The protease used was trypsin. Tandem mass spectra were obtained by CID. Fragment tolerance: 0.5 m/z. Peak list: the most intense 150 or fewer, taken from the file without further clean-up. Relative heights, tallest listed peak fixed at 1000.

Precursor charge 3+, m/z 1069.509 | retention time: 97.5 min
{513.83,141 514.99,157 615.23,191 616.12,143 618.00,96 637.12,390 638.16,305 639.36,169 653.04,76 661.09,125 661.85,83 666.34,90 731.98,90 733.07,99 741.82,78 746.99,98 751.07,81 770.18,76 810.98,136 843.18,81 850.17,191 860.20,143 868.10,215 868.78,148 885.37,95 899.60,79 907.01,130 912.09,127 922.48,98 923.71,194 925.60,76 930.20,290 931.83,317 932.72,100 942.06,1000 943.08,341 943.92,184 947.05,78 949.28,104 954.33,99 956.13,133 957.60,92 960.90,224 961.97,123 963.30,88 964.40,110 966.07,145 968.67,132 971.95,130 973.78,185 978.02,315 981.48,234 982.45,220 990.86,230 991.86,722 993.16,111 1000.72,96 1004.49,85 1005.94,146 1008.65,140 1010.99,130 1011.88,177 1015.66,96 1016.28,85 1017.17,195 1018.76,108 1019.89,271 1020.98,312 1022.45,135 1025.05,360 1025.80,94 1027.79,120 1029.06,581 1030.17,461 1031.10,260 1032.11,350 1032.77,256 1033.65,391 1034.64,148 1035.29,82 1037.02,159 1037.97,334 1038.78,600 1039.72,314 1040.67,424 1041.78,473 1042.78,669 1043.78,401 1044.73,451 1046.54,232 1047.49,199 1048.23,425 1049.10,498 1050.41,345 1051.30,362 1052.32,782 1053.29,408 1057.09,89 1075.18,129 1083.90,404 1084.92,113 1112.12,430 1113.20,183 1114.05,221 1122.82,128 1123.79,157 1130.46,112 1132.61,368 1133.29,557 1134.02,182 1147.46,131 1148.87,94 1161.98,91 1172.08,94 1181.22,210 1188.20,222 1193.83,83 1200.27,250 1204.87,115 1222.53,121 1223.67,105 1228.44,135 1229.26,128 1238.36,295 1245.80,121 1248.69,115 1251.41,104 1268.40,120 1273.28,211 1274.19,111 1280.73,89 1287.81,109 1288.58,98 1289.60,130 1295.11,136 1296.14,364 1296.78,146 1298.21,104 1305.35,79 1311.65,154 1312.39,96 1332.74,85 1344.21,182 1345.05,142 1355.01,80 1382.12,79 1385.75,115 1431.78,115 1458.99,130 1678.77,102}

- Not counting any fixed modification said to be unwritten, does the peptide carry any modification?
  Yes, this peptide has cyclisation to pyroglutamate on the N-terminus.

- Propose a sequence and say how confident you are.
  (-17.03)-QDTWFADDSPVVQNKPVAIAVGDWFFDR
Match probability: 0.99
Also possible: none found

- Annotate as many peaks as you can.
    513.83 b4
  661.09 b5
  731.98 b6
  770.18 y5
  810.98 y14^2
  868.10 y6-NH3 or y15^2
  931.83 y16^2
  942.06 y7
  943.08 y7 M+1
  981.48 y17^2
  991.86 b18^2
  1048.23 b19^2
  1049.10 b9
  1083.90 b20^2
  1112.12 y9
  1113.20 y9 M+1
  1122.82 y20^2
  1133.29 b21^2
  1273.28 y23^2
  1296.14 y11
  1344.21 b12
  1345.05 b12 M+1
  1458.99 b26^2

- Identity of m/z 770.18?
  mz=770.18; ion=y5; description=the last 5 residues (WFFDR), charge 1+

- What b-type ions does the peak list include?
  b4, b5, b6, b9, b12, b18, b19, b20, b21 and b26.

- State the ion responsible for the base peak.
  m/z 942.06 = y7; the last 7 residues (GDWFFDR), charge 1+.

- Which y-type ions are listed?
  y5, y7, y9, y11, y14, y16, y17, y20 and y23.